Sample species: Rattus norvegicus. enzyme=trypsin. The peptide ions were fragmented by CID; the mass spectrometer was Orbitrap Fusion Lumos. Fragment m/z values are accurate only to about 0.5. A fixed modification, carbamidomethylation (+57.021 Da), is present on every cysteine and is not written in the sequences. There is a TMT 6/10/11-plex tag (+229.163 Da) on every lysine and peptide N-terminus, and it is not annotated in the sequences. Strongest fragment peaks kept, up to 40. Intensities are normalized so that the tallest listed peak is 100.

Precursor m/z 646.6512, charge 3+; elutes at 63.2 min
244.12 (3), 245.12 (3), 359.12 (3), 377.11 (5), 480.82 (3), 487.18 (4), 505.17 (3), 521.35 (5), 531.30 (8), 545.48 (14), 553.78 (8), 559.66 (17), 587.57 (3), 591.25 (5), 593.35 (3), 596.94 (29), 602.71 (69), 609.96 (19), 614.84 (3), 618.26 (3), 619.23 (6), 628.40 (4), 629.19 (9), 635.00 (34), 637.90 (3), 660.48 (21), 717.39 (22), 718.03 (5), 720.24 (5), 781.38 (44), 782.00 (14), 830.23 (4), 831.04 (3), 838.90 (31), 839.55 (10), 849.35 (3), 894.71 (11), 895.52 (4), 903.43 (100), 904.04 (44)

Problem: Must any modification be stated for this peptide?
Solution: No, none.

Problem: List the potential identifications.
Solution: KNTGTEETNQDEN [0.99]

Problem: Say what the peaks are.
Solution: 244.12 y2-H2O, 245.12 y2-NH3, 359.12 y3-H2O, 377.11 y3, 487.18 y4-H2O, 505.17 y4, 545.48 b6(2+), 587.57 b1, 609.96 b7(2+), 619.23 y5, 660.48 b8(2+), 717.39 b9(2+), 720.24 y6, 781.38 b10(2+), 838.90 b11(2+), 849.35 y7, 894.71 b12-H2O(2+), 903.43 b12(2+)

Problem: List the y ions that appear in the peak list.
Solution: y3, y4, y5, y6 and y7.